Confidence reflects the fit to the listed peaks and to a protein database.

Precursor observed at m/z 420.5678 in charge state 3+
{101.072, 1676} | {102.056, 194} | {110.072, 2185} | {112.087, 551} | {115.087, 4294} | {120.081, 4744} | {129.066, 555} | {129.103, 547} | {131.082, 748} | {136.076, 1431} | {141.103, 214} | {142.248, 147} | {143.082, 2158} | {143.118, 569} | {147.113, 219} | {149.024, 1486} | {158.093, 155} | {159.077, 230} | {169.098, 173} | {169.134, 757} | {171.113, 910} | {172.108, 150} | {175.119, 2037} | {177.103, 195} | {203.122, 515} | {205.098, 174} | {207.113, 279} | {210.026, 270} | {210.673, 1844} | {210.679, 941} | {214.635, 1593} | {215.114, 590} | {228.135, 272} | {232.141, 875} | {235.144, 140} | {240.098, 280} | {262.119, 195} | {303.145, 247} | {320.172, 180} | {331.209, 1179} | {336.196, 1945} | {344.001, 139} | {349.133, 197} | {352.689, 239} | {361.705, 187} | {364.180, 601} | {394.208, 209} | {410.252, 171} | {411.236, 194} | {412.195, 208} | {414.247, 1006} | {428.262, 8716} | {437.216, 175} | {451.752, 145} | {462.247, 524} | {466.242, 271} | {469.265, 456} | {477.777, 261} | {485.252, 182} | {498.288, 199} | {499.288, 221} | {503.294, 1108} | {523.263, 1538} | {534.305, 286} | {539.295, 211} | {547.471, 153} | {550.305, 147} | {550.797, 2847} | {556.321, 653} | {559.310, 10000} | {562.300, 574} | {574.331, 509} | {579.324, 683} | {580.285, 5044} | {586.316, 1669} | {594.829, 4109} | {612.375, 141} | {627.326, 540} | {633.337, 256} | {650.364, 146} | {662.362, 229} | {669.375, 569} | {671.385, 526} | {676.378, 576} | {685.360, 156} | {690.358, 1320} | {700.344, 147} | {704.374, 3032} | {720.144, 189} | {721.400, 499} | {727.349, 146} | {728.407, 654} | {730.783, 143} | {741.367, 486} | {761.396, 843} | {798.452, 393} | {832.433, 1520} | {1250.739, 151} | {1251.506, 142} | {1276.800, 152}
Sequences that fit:
1) AAYRLEQPVGR, probability 99%
Molecular formula: C55H90N18O16
Monoisotopic mass: 1258.6782 Da
Error: +2.7 ppm
Share of listed intensity explained: 56%
Bond coverage: 10 of 10
From protein: Homeobox protein Hox-C10 (HOXC10, Q9NYD6)
Location: 84-94
Protein's organism: Homo sapiens
Labelled peaks:
ion	m/z
y1+	175.119
y2+	232.141
y3+	331.209
y4+	428.262
y4++	214.635
y5+	556.321
y6+	685.360
y7+	798.452
y8++	477.777
y9++	559.310
y10++	594.829
b2+	143.082
b4+	462.247
b6+	704.374
b6++	352.689
b7+	832.433
y1-NH3+	158.093
y2-NH3+	215.114
y4-H2O+	410.252
y4-NH3+	411.236
y5-NH3+	539.295
y8-NH3++	469.265
y9-H2O++	550.305
y9-NH3++	550.797
y10-NH3++	586.316
a2+	115.087
a6+	676.378
int(YR)	320.172
int(YRLE)	562.300
immonium Q	101.072
immonium E	102.056
immonium R-NH3	112.087
immonium Y	136.076
Likely co-fragmented peptide: LGPAGASLR, charge 2, m/z 421.25; its peaks: b2+ 171.113, y5+ 503.294, y6+ 574.331, y7+ 671.385, y8+ 728.407

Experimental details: Organism of origin: Homo sapiens. Experimental condition: strain: U2OS; material: cells; method: Q Exactive HF; fraction: F4. Proteolytic enzyme: trypsin. For these spectra the fragmentation method was HCD.